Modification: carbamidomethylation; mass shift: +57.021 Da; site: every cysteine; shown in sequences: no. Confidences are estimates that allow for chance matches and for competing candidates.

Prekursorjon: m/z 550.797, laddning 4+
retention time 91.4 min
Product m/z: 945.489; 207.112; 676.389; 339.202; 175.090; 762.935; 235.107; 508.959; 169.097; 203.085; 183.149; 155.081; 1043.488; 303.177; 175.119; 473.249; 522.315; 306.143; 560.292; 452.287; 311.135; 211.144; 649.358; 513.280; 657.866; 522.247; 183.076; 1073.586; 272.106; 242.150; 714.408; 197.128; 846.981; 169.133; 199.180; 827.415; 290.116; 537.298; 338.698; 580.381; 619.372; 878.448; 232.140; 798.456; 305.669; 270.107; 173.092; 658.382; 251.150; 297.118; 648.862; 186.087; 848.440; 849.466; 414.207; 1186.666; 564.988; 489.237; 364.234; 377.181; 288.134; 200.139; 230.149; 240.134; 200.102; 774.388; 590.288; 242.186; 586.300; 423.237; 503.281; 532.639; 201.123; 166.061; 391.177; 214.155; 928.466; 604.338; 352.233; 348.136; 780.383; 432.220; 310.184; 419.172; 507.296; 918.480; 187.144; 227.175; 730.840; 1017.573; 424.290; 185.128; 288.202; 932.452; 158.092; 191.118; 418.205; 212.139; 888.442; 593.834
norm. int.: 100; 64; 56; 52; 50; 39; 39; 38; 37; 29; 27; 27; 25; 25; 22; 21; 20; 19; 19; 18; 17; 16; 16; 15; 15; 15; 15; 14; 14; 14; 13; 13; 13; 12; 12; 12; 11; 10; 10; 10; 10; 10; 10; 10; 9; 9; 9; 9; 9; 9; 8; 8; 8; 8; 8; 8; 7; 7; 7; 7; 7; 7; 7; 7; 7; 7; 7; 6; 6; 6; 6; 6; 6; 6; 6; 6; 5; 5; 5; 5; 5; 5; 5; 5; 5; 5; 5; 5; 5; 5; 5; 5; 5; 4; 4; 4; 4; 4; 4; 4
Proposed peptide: AMSFAPAPLQLKPGDGPPHIR (prob. 0.99)
Modified residues: none
Chemical formula: C100H158N28O26S
Theoretical neutral mass: 2199.1623 Da
Cleavages seen: 16 of 20
Observed mass: 2199.159 Da
Stretches of unproven order: A1-M2, F4-A5, G14-D15, P18-H19
Assignments: y1 = 175.12, y2 = 288.20, y4 = 522.32, y5 = 619.37, y5²⁺ = 310.18, y6 = 676.39, y6²⁺ = 338.70, y8 = 848.44, y9 = 945.49, y9²⁺ = 473.25, y10 = 1073.59, y10²⁺ = 537.30, y11 = 1186.67, y11²⁺ = 593.83, y12²⁺ = 657.87, y13²⁺ = 714.41, y14²⁺ = 762.94, y14³⁺ = 508.96, y15²⁺ = 798.46, y15³⁺ = 532.64, y16²⁺ = 846.98, y16³⁺ = 564.99, b2 = 203.09, b3 = 290.12, y1-NH3 = 158.09, y7-NH3 = 774.39, y9-NH3 = 928.47, y12-H2O²⁺ = 648.86, y12-NH3²⁺ = 649.36, b3-H2O = 272.11, b4-H2O = 419.17, a2 = 175.09, int(PG) = 155.08, int(AP) = 169.10, int(PL-CO) = 183.15, int(SF-CO) = 207.11, int(PL) = 211.14, int(LQ-CO) = 214.16, int(SF) = 235.11, int(APA) = 240.13, int(LQ) = 242.15, int(LK) = 242.19, int(HI) = 251.15, int(PGD) = 270.11, int(SFA-H2O) = 288.13, int(SFA) = 306.14, int(PLQ) = 339.20, int(PLQL) = 452.29, int(PAPLQ) = 507.30, int(PLQLK) = 580.38

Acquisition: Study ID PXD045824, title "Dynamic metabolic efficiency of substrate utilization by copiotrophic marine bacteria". Species in the dataset: Alteromonas macleodii and Ruegeria pomeroyi DSS-3. Experimental condition: strain: DSS-3; material: cells; medium: acetate. Peptides were produced with trypsin as the protease. Note that the instrument was Orbitrap Fusion.